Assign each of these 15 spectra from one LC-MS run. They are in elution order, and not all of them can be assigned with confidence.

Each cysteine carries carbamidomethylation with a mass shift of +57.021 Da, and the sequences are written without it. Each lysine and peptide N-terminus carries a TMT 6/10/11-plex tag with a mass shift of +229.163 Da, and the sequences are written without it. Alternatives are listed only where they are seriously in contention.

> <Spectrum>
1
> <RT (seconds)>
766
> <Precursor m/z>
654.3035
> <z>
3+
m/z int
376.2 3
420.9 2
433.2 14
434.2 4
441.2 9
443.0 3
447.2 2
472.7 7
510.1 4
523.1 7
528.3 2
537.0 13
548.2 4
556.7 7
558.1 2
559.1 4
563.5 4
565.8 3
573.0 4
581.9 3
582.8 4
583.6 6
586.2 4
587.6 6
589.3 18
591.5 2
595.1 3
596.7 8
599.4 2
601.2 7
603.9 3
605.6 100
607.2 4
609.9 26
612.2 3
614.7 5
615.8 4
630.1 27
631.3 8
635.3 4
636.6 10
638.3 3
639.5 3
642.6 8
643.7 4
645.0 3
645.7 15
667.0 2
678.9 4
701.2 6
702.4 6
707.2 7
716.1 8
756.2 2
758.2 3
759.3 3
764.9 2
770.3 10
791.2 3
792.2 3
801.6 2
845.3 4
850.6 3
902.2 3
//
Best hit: EEAAAGSGS(ph)TGEGDGK - 0.70; else EEAAAGSGST(ph)GEGDGK - 0.20; else EEAAAGS(ph)GSTGEGDGK - 0.10
Positional isomers that this scan does not fully resolve.
Labelled peaks under the best match: 376.2 -> y1; 433.2 -> y2; 548.2 -> y3; 701.2 -> b5; 845.3 -> b7; 537.0 -> b10-H3PO4 2+; 605.6 -> b11-H2O 2+ or y4; 630.1 -> b4 or b12-H3PO4 2+; 716.1 -> b14-H3PO4 2+ or y5-H2O; 434.2 -> y2 isotope

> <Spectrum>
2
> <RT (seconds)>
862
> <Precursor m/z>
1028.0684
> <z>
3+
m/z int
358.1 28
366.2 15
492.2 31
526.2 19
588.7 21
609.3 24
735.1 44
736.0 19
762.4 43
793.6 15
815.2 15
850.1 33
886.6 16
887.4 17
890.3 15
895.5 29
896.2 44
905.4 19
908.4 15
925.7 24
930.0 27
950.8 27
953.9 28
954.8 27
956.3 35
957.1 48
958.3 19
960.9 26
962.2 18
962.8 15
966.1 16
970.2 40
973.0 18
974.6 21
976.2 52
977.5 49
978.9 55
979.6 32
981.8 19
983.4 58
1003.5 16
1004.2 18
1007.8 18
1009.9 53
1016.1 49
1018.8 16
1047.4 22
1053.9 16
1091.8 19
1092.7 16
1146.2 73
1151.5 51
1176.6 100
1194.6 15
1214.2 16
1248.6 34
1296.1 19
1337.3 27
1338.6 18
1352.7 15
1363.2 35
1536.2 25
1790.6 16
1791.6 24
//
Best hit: QPAT(ph)PTAAESS(ph)EGEGEEGDDGGETESR - 0.65; else QPAT(ph)PTAAES(ph)SEGEGEEGDDGGETESR - 0.35
Positional isomers that this scan does not fully resolve.
Labelled peaks under the best match: 492.2 -> y4; 735.1 -> y7; 850.1 -> y8; 1151.5 -> y11; 1337.3 -> y13; 762.4 -> y15 2+; 953.9 -> y18 2+; 1018.8 -> y19 2+; 1053.9 -> y20 2+; 1363.2 -> y26 2+; 358.1 -> b1; 526.2 -> b3; 905.4 -> b6; 976.2 -> b7; 1047.4 -> b8; 1176.6 -> b9; 1296.1 -> b23 2+; 609.3 -> b4-H3PO4; 887.4 -> b6-H2O; 981.8 -> b17-H3PO4 2+; 736.0 -> y7 isotope

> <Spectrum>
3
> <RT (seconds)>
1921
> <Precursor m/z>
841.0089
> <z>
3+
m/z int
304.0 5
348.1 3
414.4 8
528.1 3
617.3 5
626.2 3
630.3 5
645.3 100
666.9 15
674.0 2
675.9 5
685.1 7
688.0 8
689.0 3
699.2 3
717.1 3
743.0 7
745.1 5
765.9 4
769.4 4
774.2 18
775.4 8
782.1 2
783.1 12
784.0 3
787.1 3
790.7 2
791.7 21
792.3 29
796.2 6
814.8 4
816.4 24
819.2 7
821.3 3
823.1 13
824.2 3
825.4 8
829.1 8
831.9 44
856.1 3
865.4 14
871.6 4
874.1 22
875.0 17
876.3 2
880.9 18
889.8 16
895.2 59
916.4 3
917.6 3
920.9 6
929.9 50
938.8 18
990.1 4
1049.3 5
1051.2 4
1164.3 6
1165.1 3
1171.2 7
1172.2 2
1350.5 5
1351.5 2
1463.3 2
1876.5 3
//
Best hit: AISEDSGCDSVT(ph)DTEPEDER - 0.80; else AISEDSGCDS(ph)VTDTEPEDER - 0.15
Positional isomers that this scan does not fully resolve.
Labelled peaks under the best match: 304.0 -> y2; 645.3 -> y5; 774.2 -> y6; 1171.2 -> y9; 816.4 -> y13 2+; 414.4 -> b2; 1049.3 -> b8; 1164.3 -> b9; 1350.5 -> b11; 675.9 -> b11 2+; 874.1 -> b14 2+; 688.0 -> y12-H3PO4 2+; 796.2 -> y14-H3PO4 2+; 617.3 -> b10-H2O 2+; 666.9 -> b11-H2O 2+; 814.8 -> b13-H2O 2+; 825.4 -> b14-H3PO4 2+; 865.4 -> b14-H2O 2+; 889.8 -> b15-H3PO4 2+; 929.9 -> b15-H2O 2+; 938.8 -> b15 2+ or b16-H3PO4 2+; 1165.1 -> b9 isotope; 1172.2 -> y9 isotope; 1351.5 -> b11 isotope

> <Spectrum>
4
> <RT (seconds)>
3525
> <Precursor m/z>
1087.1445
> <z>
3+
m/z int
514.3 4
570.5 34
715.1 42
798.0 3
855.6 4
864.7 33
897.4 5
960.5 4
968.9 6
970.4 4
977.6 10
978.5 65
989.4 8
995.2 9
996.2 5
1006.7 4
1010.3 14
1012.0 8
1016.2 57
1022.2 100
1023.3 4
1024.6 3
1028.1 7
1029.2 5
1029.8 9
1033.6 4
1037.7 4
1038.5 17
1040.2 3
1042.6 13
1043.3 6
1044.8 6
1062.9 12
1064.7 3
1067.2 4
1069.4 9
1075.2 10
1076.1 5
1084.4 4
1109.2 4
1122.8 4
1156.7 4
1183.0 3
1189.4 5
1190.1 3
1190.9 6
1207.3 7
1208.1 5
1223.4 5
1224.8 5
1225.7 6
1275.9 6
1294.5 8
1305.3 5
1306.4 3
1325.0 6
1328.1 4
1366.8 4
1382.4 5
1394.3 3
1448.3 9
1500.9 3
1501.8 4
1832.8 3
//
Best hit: QSS(ph)GEQS(ph)PDGGLPSDSSDGQGERPLNLR - 0.40; else QS(ph)SGEQS(ph)PDGGLPSDSSDGQGERPLNLR - 0.30; else QS(ph)S(ph)GEQSPDGGLPSDSSDGQGERPLNLR - 0.05
Positional isomers that this scan does not fully resolve.
Labelled peaks under the best match: 897.4 -> y7; 570.5 -> y10 2+; 715.1 -> y13 2+; 978.5 -> y19 2+; 1305.3 -> b9; 1064.7 -> y9-H2O; 514.3 -> b3-H3PO4; 1012.0 -> b18-H3PO4 2+; 864.7 -> y16 2+ or y24 3+; 995.2 -> b7-H3PO4 or b17-NH3 2+; 1075.2 -> y21-H2O 2+ or b7-H2O; 1306.4 -> b9 isotope

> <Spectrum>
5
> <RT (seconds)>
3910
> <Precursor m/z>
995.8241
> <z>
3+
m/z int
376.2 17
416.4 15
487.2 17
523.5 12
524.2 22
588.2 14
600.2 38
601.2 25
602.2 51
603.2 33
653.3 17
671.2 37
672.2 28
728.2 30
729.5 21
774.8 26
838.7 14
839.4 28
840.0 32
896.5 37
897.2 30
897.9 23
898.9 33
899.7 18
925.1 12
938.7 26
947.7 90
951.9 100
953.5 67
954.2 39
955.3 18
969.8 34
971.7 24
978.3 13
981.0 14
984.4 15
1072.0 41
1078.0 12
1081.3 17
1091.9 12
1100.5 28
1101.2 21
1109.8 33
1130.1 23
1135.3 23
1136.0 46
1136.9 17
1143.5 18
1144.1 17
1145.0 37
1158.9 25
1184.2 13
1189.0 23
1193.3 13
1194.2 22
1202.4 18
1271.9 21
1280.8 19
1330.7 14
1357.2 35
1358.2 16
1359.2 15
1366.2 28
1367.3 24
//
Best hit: VSALAGPS(ph)SDDENEEESKPEK - 0.50; else VSALAGPSS(ph)DDENEEESKPEK - 0.50
Positional isomers that this scan does not fully resolve.
Labelled peaks under the best match: 376.2 -> y1; 602.2 -> y3; 588.2 -> y6 2+; 838.7 -> y10 2+; 896.5 -> y11 2+; 953.5 -> y12 2+; 1081.3 -> y14 2+; 1193.3 -> y17 2+; 487.2 -> b3; 600.2 -> b4; 671.2 -> b5; 728.2 -> b6; 1143.5 -> b18-H3PO4 2+

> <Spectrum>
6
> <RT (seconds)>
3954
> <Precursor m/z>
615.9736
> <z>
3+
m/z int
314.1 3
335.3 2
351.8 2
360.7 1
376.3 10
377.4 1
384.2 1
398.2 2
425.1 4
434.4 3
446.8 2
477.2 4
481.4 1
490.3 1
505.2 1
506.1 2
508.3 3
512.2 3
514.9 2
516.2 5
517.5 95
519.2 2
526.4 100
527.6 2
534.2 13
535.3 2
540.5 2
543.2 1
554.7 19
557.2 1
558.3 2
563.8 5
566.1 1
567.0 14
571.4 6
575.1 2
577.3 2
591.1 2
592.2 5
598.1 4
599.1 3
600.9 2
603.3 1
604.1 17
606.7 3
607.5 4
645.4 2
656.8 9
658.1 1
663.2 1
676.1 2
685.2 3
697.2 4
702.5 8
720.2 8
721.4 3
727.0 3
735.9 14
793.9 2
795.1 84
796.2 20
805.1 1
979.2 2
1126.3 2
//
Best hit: DSS(ph)PVPSFGEGTK - 0.65; else DS(ph)SPVPSFGEGTK - 0.30
Positional isomers that this scan does not fully resolve.
Labelled peaks under the best match: 376.3 -> y1; 477.2 -> y2; 534.2 -> y3; 720.2 -> y5; 434.4 -> y6 2+; 526.4 -> y8 2+; 795.1 -> b5; 979.2 -> b7; 1126.3 -> b8; 563.8 -> b8 2+; 592.2 -> b9 2+; 656.8 -> b10 2+; 685.2 -> b11 2+; 735.9 -> b12 2+; 516.2 -> y3-H2O; 517.5 -> y8-H2O 2+; 567.0 -> y9-H2O 2+; 598.1 -> b4-H3PO4; 697.2 -> b5-H3PO4; 554.7 -> b8-H2O 2+; 377.4 -> y1 isotope; 535.3 -> y3 isotope; 721.4 -> y5 isotope; 796.2 -> b5 isotope

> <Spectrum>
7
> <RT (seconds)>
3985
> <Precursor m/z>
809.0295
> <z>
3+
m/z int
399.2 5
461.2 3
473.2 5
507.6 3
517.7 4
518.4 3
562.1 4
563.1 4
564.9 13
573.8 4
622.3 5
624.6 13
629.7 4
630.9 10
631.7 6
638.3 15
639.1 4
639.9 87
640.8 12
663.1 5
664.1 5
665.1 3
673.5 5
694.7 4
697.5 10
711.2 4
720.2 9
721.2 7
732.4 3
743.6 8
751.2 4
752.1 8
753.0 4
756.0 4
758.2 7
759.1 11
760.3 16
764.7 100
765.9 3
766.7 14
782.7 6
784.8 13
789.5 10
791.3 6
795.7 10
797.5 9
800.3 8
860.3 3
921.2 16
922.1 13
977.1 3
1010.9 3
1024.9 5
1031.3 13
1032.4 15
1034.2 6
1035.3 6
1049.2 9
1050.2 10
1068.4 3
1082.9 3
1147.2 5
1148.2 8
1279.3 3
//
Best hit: TMTTNS(ph)SDPFLNSGTYHSR - 0.40; else TMTT(ph)NSSDPFLNSGTYHSR - 0.25; else TMTTNSS(ph)DPFLNSGTYHSR - 0.15; else TMT(ph)TNSSDPFLNSGTYHSR - 0.10
Positional isomers that this scan does not fully resolve.
Labelled peaks under the best match: 399.2 -> y3; 562.1 -> y4; 663.1 -> y5; 720.2 -> y6; 921.2 -> y8; 517.7 -> y9 2+; 639.9 -> y11 2+; 697.5 -> y12 2+; 563.1 -> b3; 664.1 -> b4; 1032.4 -> b7; 1147.2 -> b8; 630.9 -> y11-H2O 2+; 760.3 -> b5-H2O; 573.8 -> b9-H3PO4 2+; 743.6 -> b11-H2O 2+

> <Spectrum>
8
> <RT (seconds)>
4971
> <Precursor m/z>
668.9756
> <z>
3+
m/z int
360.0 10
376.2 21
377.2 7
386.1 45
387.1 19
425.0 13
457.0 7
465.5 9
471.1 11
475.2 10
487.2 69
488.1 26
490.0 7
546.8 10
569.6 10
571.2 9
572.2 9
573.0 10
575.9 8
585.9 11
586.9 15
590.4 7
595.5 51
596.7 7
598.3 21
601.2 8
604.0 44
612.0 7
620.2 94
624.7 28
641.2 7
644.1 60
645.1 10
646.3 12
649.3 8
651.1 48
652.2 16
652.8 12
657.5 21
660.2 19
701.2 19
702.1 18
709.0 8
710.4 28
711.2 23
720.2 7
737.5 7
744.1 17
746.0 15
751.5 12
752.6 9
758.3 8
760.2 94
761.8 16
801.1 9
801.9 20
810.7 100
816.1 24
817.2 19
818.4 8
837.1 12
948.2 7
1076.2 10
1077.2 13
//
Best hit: TSSFT(ph)DQLDDVTPNR - 0.50; else TSS(ph)FTDQLDDVTPNR - 0.15; else TS(ph)SFTDQLDDVTPNR - 0.15; else T(ph)SSFTDQLDDVTPNR - 0.05
Positional isomers that this scan does not fully resolve.
Labelled peaks under the best match: 386.1 -> y3; 487.2 -> y4; 701.2 -> y6; 586.9 -> y10 2+; 948.2 -> b6; 595.5 -> b8 2+; 652.8 -> b9 2+; 710.4 -> b10 2+; 760.2 -> b11 2+; 810.7 -> b12 2+; 604.0 -> b9-H3PO4 2+; 488.1 -> y4 isotope

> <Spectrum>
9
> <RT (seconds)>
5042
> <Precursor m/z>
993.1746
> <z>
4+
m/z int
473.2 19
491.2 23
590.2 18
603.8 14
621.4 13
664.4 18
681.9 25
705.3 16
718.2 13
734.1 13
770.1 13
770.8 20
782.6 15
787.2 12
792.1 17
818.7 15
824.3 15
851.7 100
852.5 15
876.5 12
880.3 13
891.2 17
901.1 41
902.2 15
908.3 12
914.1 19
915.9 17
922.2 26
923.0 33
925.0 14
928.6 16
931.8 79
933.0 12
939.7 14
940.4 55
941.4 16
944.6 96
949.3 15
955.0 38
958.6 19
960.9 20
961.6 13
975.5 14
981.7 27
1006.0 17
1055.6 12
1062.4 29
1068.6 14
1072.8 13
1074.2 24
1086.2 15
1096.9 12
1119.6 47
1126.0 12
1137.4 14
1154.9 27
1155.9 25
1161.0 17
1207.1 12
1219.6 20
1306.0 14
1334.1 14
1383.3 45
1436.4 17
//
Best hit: VPTEEEDGS(ph)S(ph)LEADMECPNQRPTESSDVDK - 0.35; else VPT(ph)EEEDGSS(ph)LEADMECPNQRPTESSDVDK - 0.25; else VPT(ph)EEEDGS(ph)SLEADMECPNQRPTESSDVDK - 0.20
Positional isomers that this scan does not fully resolve.
Labelled peaks under the best match: 491.2 -> y2; 590.2 -> y3; 705.3 -> y4; 603.8 -> y9 2+; 681.9 -> y10 2+; 851.7 -> y13 2+; 931.8 -> y14 2+; 664.4 -> y15 3+; 1154.9 -> y18 2+; 770.1 -> y18 3+; 473.2 -> y2-H2O; 1006.0 -> b16-H3PO4 2+; 1126.0 -> b17-H2O 2+

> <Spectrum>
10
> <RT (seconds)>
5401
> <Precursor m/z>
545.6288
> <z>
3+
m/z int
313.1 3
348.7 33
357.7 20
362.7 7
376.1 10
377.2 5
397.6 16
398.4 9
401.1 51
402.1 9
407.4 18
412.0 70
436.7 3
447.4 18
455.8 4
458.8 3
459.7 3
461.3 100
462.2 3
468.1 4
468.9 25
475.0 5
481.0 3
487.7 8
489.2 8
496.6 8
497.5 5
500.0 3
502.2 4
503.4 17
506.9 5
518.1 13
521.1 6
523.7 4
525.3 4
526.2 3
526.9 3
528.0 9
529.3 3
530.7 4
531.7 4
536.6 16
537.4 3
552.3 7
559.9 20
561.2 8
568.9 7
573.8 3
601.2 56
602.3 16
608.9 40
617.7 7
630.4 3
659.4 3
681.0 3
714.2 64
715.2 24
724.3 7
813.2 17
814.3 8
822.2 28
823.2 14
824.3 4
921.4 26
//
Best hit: SAAS(ph)PVVISIPER - 0.95
Labelled peaks: 401.1 -> y3; 601.2 -> y5; 714.2 -> y6; 357.7 -> y6 2+; 813.2 -> y7; 407.4 -> y7 2+; 822.2 -> b6; 921.4 -> b7; 461.3 -> b7 2+; 518.1 -> b8 2+; 561.2 -> b9 2+; 348.7 -> y6-H2O 2+; 528.0 -> b4-H3PO4; 724.3 -> b6-H3PO4; 468.9 -> b8-H3PO4 2+; 568.9 -> b10-H3PO4 2+; 608.9 -> b10-H2O 2+; 412.0 -> b6 2+ or b7-H3PO4 2+; 402.1 -> y3 isotope; 602.3 -> y5 isotope; 715.2 -> y6 isotope; 814.3 -> y7 isotope; 823.2 -> b6 isotope

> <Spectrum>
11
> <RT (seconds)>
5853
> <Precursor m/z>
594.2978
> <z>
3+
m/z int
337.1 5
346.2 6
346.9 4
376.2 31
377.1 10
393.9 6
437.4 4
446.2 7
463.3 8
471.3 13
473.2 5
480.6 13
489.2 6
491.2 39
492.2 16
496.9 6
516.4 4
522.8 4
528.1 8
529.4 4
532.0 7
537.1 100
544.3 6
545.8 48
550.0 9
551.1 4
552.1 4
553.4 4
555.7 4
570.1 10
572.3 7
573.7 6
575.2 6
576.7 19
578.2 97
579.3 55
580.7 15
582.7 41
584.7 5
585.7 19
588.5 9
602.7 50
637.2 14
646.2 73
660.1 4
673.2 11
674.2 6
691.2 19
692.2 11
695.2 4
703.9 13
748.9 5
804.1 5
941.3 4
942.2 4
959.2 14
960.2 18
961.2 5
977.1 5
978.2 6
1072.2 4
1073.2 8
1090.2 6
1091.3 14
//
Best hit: SSFDGS(ph)SLLSDK - 0.45; else SS(ph)FDGSSLLSDK - 0.25; else SSFDGSS(ph)LLSDK - 0.15; else S(ph)SFDGSSLLSDK - 0.10
Positional isomers that this scan does not fully resolve.
Labelled peaks under the best match: 376.2 -> y1; 491.2 -> y2; 578.2 -> y3; 691.2 -> y4; 489.2 -> b7 2+; 545.8 -> b8 2+; 602.7 -> b9 2+; 646.2 -> b10 2+; 473.2 -> y2-H2O; 673.2 -> y4-H2O; 553.4 -> b9-H3PO4 2+; 588.5 -> parent-H2O 3+; 377.1 -> y1 isotope; 492.2 -> y2 isotope; 674.2 -> y4-H2O isotope; 692.2 -> y4 isotope

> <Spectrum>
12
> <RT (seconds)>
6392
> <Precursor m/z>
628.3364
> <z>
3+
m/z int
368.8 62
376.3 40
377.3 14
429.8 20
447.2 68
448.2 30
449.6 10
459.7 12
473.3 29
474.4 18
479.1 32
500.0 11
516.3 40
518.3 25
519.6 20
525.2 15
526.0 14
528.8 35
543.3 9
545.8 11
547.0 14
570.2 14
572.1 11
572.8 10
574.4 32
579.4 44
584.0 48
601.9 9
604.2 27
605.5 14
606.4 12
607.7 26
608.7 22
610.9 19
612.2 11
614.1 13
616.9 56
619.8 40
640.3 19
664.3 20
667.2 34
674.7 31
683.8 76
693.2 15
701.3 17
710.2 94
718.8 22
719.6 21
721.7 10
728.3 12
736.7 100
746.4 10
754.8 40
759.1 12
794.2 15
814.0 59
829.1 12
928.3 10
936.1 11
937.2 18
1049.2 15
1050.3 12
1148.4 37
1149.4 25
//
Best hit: DLS(ph)PTLLDNSAAK - 0.75; else DLSPT(ph)LLDNSAAK - 0.15
Positional isomers that this scan does not fully resolve.
Labelled peaks under the best match: 376.3 -> y1; 447.2 -> y2; 518.3 -> y3; 605.5 -> y4; 525.2 -> b7 2+; 683.8 -> b10 2+; 718.8 -> b11 2+; 754.8 -> b12 2+; 701.3 -> y5-H2O; 664.3 -> y11-H3PO4 2+; 516.3 -> b7-H2O 2+; 377.3 -> y1 isotope

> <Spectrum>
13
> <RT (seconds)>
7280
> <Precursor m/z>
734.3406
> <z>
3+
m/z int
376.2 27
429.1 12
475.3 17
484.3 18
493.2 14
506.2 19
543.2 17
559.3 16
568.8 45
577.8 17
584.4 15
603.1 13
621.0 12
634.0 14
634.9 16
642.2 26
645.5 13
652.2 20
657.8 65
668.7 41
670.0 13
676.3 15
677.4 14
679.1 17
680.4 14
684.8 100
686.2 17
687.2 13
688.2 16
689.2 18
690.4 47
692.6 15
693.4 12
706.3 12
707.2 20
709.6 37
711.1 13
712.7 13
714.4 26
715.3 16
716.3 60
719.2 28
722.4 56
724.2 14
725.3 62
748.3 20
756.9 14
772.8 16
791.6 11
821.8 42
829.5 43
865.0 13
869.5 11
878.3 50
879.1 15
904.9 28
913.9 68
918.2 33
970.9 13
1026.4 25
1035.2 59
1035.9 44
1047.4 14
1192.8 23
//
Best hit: ITVNGDS(ph)SAETEELANEI - 0.45; else ITVNGDSS(ph)AETEELANEI - 0.45
Positional isomers that this scan does not fully resolve.
Labelled peaks under the best match: 559.3 -> y5; 688.2 -> y6; 918.2 -> y8; 1047.4 -> y9; 714.4 -> b5; 829.5 -> b6; 577.8 -> b9 2+; 642.2 -> b10 2+; 821.8 -> b13 2+; 878.3 -> b14 2+; 913.9 -> b15 2+; 970.9 -> b16 2+; 1035.9 -> b17 2+; 568.8 -> b9-H2O 2+; 869.5 -> b14-H2O 2+; 865.0 -> b15-H3PO4 2+

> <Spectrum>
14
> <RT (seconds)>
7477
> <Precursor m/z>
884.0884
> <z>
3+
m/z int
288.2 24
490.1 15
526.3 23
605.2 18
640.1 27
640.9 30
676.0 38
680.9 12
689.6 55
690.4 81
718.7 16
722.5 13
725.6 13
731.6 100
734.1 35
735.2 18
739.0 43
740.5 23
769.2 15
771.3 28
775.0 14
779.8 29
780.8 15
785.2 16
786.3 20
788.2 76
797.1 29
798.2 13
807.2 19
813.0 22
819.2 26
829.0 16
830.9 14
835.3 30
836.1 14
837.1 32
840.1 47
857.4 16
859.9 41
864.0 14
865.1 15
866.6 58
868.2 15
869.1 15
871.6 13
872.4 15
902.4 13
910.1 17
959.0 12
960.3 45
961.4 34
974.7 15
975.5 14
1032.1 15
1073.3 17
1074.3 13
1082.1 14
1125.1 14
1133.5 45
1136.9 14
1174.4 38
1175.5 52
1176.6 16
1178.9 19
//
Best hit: EEIS(ph)DHENNVTILLEDSDLR - 0.99
Labelled peaks: 288.2 -> y2; 490.1 -> y4; 605.2 -> y5; 734.1 -> y6; 960.3 -> y8; 1073.3 -> y9; 1174.4 -> y10; 1082.1 -> y18 2+; 739.0 -> b10 2+; 902.4 -> b13 2+; 959.0 -> b14 2+; 785.2 -> b5-H3PO4; 865.1 -> b5-H2O; 526.3 -> b7-H3PO4 2+; 640.1 -> b9-H3PO4 2+; 740.5 -> b11-H3PO4 2+; 910.1 -> b14-H3PO4 2+; 974.7 -> b15-H3PO4 2+; 1032.1 -> b16-H3PO4 2+; 689.6 -> b10-H3PO4 2+ or b9 2+; 735.2 -> y6 isotope; 961.4 -> y8 isotope; 1074.3 -> y9 isotope

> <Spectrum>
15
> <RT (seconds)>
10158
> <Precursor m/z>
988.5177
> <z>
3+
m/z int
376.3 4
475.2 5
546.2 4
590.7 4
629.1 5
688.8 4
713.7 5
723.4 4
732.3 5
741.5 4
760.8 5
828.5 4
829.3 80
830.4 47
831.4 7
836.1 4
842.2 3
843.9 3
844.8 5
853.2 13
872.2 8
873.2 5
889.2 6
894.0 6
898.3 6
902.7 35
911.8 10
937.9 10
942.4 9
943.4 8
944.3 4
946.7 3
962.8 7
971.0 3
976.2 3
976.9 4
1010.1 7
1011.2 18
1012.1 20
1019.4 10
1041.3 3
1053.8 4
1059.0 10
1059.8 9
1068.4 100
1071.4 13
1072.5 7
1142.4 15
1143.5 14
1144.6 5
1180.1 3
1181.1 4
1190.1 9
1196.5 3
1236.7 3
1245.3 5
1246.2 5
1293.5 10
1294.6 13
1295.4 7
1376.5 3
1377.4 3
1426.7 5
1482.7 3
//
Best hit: FHDSSS(ph)PLLTSGPSVAELPWAVK - 0.60; else FHDSS(ph)SPLLTSGPSVAELPWAVK - 0.20; else FHDS(ph)SSPLLTSGPSVAELPWAVK - 0.15
Positional isomers that this scan does not fully resolve.
Labelled peaks under the best match: 376.3 -> y1; 475.2 -> y2; 546.2 -> y3; 732.3 -> y4; 829.3 -> y5; 942.4 -> y6; 1071.4 -> y7; 1142.4 -> y8; 1482.7 -> y12; 629.1 -> b3; 590.7 -> b8 2+; 1293.5 -> b9; 911.8 -> b15 2+; 1011.2 -> b17 2+; 1068.4 -> b18 2+; 872.2 -> b6-H3PO4; 1376.5 -> b10-H2O; 937.9 -> b16-H2O 2+; 1019.4 -> b18-H3PO4 2+; 1059.0 -> b18-H2O 2+; 853.2 -> b14-H2O 2+ or b14-NH3 2+; 1294.6 -> b22 2+ or y22 2+; 830.4 -> y5 isotope; 873.2 -> b6-H3PO4 isotope; 1072.5 -> y7 isotope; 1377.4 -> b10-H2O isotope

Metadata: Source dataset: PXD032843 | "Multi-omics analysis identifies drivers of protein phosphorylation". Organism(s): Mus musculus. The study asks which genetic factors drive protein phosphorylation across genetically diverse mice. Heart, kidney and liver from one male and one female mouse of each of 58 Collaborative Cross strains were profiled for proteins, phosphopeptides and transcripts. Phosphorylation QTL were mapped and mediation analysis identified kinases and other regulators. Each run is a TMT multiplex of many mice. Conditions of this sample: strain: Collaborative Cross strains (mixed in multiplex); material: liver; treatment: fasted 6 hours; extract: Fe-NTA phosphopeptide enrichment; multiplexed samples: male and female mice of 58 Collaborative Cross strains plus pooled reference. Proteins were cut into peptides with trypsin. The fragmentation method was CID. The fragment scans are low resolution (about ±0.5 m/z).